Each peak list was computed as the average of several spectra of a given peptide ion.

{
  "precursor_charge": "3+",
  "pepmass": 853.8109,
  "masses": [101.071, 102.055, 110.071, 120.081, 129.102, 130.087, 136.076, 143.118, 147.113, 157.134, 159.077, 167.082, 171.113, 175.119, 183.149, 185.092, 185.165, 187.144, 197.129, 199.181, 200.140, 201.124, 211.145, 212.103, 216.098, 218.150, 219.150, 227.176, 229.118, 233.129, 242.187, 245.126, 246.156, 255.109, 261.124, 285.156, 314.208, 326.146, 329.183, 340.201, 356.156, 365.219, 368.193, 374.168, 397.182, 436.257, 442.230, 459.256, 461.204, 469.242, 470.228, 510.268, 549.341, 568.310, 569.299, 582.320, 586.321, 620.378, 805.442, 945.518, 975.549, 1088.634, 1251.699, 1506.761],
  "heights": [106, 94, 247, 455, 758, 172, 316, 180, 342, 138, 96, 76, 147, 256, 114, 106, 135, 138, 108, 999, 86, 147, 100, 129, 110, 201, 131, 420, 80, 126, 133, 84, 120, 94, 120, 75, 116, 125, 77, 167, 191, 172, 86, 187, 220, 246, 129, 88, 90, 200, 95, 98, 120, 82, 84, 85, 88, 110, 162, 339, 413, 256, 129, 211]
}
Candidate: LLTGNTIVIKPSEFTPNNAIAFAK (prob. 0.90)
PTMs: none; Elemental formula: C118H191N29O34; Intensity explained: 52%; Bond coverage: 9 of 23; Protein: Lactaldehyde dehydrogenase (aldA, P25553); Protein positions: 167-190; Protein's organism: Escherichia coli; Residues whose order the peaks leave open: T3-K10, P11-T15, P16-N18
Explained peaks: 102.055 [imm E]; 120.081 [imm F]; 129.102 [y1-H2O+]; 130.087 [y1-NH3+]; 147.113 [y1+]; 199.181 [a2+]; 200.140 [y2-H2O+]; 201.124 [y2-NH3+]; 218.150 [y2+]; 227.176 [b2+]; 314.208 [int. TIV]; 326.146 [int. PNN]; 329.183 [int. NTI]; 365.219 [y3+]; 374.168 [int. TGNT]; 397.182 [int. PNNA]; 436.257 [y4+]; 442.230 [int. KPSE]; 461.204 [int. PSEF]; 510.268 [int. PNNAI]; 549.341 [y5+]; 582.320 [b6-H2O+]; 620.378 [y6+]; 945.518 [y9+]; 1506.761 [y14+]

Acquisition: Derived from Escherichia coli. Fragmented by HCD.